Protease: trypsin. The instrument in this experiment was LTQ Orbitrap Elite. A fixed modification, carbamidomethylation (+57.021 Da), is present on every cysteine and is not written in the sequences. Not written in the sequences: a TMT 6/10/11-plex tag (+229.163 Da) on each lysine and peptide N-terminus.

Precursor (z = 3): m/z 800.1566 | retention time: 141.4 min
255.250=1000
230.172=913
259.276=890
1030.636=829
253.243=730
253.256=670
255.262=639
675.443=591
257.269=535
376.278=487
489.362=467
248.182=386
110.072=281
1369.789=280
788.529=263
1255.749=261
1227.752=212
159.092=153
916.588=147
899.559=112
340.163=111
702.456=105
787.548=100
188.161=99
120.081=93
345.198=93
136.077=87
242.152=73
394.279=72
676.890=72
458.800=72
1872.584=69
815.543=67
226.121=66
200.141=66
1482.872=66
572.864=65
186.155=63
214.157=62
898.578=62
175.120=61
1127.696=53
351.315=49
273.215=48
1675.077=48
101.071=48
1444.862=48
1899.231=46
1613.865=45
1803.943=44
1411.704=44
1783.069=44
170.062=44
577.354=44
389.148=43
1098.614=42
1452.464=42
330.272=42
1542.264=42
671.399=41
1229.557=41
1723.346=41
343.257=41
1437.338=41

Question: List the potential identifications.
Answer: DKITNPQNLQIWLK (0.99)

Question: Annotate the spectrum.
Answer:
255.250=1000 unknown
230.172=913 whole tag
259.276=890 unknown
1030.636=829 b5
253.243=730 unknown
253.256=670 unknown
255.262=639 unknown
675.443=591 y3
257.269=535 unknown
376.278=487 y1
489.362=467 y2
248.182=386 unknown
110.072=281 unknown
1369.789=280 b8
788.529=263 y4
1255.749=261 b7
1227.752=212 a7
159.092=153 immonium W
916.588=147 b4
899.559=112 b4-NH3
340.163=111 int NPQ
702.456=105 b2
787.548=100 a3
188.161=99 unknown
120.081=93 unknown
345.198=93 b1
136.077=87 unknown
242.152=73 unknown
394.279=72 unknown
676.890=72 b8-NH3^2
458.800=72 b4^2
1872.584=69 unknown
815.543=67 b3
226.121=66 unknown
200.141=66 unknown
1482.872=66 b9
572.864=65 unknown
186.155=63 unknown
214.157=62 unknown
898.578=62 b4-H2O
175.120=61 unknown
1127.696=53 b6
351.315=49 unknown
273.215=48 unknown
1675.077=48 unknown
101.071=48 immonium Q
1444.862=48 unknown
1899.231=46 unknown
1613.865=45 unknown
1803.943=44 unknown
1411.704=44 unknown
1783.069=44 unknown
170.062=44 unknown
577.354=44 unknown
389.148=43 unknown
1098.614=42 unknown
1452.464=42 unknown
330.272=42 unknown
1542.264=42 unknown
671.399=41 unknown
1229.557=41 unknown
1723.346=41 unknown
343.257=41 unknown
1437.338=41 unknown